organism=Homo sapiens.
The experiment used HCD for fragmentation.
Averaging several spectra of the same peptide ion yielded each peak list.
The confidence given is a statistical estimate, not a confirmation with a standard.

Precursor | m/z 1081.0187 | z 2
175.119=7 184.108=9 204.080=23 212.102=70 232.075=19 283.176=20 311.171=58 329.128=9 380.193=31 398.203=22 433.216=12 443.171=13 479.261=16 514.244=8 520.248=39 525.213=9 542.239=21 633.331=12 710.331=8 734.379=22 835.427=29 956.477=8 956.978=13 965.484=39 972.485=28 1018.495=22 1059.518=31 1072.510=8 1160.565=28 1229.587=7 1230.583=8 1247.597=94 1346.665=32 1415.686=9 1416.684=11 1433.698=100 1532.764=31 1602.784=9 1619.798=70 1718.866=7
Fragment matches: y1 175.12; y5 433.22; y6 520.25; y7 633.33; y8 734.38; y9 835.43; y10 972.49; y11 1059.52; y12 1160.57; y13 1247.60; y14 1346.67; y15 1433.70; y16 1532.76; y17 1619.80; y18 1718.87; y20^2 965.48; b2 232.08; b3 329.13; b4 443.17; b5 542.24; y13-18 1229.59; y15-18 1415.69; y17-17 1602.78; y20-18^2 956.48; y20-17^2 956.98; b5-17 525.21; b7-18 710.33; a2 204.08; a5 514.24; p-17^2 1072.51; int(PN-28) 184.11; int(PN) 212.10; int(PNV) 311.17; int(PNVS) 398.20; y13-18 13C 1230.58; y15-18 13C 1416.68
Candidate: C(+57.02)APNVSVSVSTSHTTISGGGSR
Match probability: 99%
Theoretical neutral mass: 2160.0229 Da
Source protein: Keratin, type II cytoskeletal 1 (KRT1, P04264)
Location: 497-518
Taxon: Homo sapiens